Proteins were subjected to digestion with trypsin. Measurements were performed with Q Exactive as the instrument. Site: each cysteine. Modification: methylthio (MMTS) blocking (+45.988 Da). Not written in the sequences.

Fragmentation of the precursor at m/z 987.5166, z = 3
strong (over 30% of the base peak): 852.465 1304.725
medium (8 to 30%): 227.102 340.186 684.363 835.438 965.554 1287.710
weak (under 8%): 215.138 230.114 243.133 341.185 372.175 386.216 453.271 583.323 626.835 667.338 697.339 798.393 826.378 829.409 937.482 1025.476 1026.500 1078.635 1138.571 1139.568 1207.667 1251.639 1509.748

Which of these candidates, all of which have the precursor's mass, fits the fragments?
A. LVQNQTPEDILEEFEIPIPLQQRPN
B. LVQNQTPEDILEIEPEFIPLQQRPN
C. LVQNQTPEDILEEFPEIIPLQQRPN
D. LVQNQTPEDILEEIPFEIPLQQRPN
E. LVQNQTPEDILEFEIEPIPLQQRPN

C: LVQNQTPEDILEEFPEIIPLQQRPN.

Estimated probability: 99%
Fragment matches: int. LE-CO (215.138) | int. PE (227.102) | y2 (230.114) | int. LE (243.133) | int. PEI (340.186) | int. LEE (372.175) | y3 (386.216) | int. PEII (453.271) | b5 (583.323) | b6-NH3 (667.338) | b6 (684.363) | int. PEDILE (697.339) | y7-NH3 (835.438) | y7 (852.465) | y8 (965.554) | b9 (1025.476) | y9 (1078.635) | b10 (1138.571) | b10 isotope (1139.568) | y10 (1207.667) | b11 (1251.639) | y11-NH3 (1287.710) | y11 (1304.725) | b13 (1509.748)